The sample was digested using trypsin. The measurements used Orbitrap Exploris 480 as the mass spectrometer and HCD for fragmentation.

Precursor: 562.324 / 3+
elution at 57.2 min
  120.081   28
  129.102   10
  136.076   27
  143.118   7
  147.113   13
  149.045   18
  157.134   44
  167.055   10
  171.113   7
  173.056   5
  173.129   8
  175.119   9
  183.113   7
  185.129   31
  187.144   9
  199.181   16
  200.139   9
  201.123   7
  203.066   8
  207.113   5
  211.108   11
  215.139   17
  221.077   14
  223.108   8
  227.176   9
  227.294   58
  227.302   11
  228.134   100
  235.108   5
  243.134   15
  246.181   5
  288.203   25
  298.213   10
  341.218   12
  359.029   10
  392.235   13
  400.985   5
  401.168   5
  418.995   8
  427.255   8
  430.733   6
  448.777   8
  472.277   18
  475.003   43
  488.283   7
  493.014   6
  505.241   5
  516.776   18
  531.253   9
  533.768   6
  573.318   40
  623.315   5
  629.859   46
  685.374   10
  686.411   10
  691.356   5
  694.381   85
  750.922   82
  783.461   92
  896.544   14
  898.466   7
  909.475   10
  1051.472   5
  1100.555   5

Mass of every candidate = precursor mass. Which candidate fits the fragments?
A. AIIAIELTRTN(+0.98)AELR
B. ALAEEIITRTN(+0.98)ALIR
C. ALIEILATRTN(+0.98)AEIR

Answer: C
Matched b and y ions stand at 8 for A, 4 for B and 12 for C.

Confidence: very likely, 95%
Peak identities: a2 157.134; y1 175.119; b2 185.129; y2 288.203; b3 298.213; b4 427.255; y7 2+ 430.733; y4 488.283; y9 2+ 516.776; y10 2+ 573.318; y11 2+ 629.859; y12-H2O 2+ 685.374; y12 2+ 694.381; y13 2+ 750.922